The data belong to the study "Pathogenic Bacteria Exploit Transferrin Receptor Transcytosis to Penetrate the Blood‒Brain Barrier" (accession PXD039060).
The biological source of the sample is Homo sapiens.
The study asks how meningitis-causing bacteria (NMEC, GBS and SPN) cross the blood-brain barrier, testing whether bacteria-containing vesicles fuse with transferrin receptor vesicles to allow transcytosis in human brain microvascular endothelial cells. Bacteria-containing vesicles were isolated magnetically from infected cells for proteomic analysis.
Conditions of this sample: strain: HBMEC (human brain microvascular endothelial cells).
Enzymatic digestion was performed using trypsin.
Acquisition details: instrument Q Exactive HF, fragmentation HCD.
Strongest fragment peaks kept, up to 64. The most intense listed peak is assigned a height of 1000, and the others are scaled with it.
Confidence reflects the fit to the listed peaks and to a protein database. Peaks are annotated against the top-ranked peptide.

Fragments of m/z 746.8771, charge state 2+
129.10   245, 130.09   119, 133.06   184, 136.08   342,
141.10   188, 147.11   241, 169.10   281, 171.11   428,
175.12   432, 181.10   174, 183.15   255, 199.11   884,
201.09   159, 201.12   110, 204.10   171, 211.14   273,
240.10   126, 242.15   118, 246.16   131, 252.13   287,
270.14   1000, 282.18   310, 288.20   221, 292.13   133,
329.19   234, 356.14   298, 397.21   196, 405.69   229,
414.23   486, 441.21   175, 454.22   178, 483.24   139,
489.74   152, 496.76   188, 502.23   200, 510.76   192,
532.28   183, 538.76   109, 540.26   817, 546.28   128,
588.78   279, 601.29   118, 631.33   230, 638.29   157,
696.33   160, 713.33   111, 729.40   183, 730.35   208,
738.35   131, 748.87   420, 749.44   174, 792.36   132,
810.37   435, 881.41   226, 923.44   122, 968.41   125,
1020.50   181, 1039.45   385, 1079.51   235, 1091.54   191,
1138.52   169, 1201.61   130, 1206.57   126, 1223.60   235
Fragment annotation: 133.06 -> y1, 204.10 -> y2, 414.23 -> y4, 1223.60 -> y12, 199.11 -> b2, 270.14 -> b3, 483.24 -> b10++, 1079.51 -> b11, 540.26 -> b11++, 588.78 -> b12++, 397.21 -> y4-NH3, 1206.57 -> y12-NH3, 181.10 -> b2-H2O, 252.13 -> b3-H2O, 171.11 -> a2, 242.15 -> a3, 282.18 -> int. PLA
Match: TPAPATTTSHNPLAN (prob. 0.99)
Modified residues: none | Theoretical neutral mass: 1491.7318 Da | Share of listed intensity explained: 39% | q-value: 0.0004 | Taxon: Homo sapiens | Neutral mass: 1491.740 Da | Termini: one end was not made by the enzyme | Residues whose order the peaks leave open: T1-P2, P4-H10